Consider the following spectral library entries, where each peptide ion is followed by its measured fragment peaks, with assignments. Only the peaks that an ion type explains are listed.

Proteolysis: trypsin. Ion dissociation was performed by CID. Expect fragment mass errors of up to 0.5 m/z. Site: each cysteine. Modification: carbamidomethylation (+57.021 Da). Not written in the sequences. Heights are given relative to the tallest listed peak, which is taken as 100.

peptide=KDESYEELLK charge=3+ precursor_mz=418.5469
135.96	9	Imm-Y
260.15	6	y2
312.25	9	b5++
316.10	7	y5++
373.03	9	b3
376.75	22	b6++
398.21	100	y6++
442.11	10	b4-H2O
460.15	15	b4
497.74	15	b8++
502.30	19	y4
623.19	18	b5
624.07	6	b5 iso1
631.24	25	y5
632.30	10	y5 iso1
Est. probability: 99%